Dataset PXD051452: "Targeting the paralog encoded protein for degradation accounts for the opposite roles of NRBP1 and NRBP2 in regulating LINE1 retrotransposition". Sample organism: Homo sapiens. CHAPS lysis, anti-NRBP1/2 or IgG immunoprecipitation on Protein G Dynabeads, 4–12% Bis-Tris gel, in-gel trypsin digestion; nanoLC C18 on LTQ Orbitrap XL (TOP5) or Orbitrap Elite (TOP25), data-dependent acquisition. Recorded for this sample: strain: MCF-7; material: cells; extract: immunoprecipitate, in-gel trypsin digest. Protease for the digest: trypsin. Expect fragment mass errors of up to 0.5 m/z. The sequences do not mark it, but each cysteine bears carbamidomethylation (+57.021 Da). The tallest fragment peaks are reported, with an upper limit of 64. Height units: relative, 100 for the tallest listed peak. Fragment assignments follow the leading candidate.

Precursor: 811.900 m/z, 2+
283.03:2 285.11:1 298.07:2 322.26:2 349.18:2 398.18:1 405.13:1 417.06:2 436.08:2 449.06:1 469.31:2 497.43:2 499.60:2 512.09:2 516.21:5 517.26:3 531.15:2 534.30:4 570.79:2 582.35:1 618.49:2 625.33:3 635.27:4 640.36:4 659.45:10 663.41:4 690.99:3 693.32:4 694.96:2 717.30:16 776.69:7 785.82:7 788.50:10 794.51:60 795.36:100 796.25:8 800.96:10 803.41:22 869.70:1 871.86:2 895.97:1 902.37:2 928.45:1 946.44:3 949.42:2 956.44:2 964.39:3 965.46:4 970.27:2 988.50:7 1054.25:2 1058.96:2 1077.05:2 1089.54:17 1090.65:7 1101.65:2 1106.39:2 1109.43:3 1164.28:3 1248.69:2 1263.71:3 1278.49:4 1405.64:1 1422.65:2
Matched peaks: b5-H2O+ = 516.21, b5+ = 534.30, b6+ = 635.27, y6+ = 659.45, y7+ = 788.50, b9-H2O+ = 946.44, b9+ = 964.39, y9+ = 988.50, y10+ = 1089.54, y10+ 13C = 1090.65
Putative IDs:
1. [Delta:H(2)C(2)]-SSM[Oxidation]SVTSLEAELQAK: 85%
Calculated monoisotopic mass: 1621.7869 Da; Taxon: Homo sapiens; Neutral mass: 1621.785 Da; Stretches of unproven order: S1-V5, S7-L8, A10-K15